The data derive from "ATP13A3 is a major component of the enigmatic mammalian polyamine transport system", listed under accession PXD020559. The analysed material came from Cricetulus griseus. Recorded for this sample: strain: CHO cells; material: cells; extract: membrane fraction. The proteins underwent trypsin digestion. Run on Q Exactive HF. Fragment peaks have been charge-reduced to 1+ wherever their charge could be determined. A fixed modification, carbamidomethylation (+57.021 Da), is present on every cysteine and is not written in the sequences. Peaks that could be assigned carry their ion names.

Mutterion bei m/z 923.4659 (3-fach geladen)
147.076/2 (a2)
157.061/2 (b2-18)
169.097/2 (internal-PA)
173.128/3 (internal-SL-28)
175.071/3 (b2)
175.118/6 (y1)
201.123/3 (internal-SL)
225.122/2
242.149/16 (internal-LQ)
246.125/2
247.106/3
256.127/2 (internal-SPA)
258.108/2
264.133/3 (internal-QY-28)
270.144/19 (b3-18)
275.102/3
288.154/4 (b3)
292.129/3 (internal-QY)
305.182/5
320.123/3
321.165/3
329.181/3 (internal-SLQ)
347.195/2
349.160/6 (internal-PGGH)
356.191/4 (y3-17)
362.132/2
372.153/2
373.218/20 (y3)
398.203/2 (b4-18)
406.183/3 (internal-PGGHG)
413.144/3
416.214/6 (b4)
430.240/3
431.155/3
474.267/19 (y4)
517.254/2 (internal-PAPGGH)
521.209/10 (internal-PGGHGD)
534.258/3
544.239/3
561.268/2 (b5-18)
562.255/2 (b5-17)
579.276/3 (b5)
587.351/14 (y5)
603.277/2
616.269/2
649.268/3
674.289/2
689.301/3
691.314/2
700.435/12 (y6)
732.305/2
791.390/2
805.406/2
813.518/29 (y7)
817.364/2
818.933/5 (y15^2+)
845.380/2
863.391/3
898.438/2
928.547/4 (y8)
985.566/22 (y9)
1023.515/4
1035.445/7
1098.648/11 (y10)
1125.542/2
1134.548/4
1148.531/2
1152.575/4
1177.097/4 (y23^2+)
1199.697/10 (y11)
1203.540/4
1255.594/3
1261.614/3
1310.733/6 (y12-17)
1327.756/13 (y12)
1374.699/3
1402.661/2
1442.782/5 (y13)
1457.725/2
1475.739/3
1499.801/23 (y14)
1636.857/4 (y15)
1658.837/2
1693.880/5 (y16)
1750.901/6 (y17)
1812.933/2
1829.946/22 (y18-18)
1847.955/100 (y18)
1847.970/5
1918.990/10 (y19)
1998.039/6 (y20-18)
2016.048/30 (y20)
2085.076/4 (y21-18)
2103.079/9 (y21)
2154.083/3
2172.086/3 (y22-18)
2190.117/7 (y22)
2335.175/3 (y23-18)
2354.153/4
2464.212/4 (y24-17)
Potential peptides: {"SSLQYSSPAPGGHGDQTLGDLLLTPTR": "99%"}
Modifications: none; Mass error: -0.7 ppm; Matched intensity: 80%; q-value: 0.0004; Order not shown by the fragments: P25-T26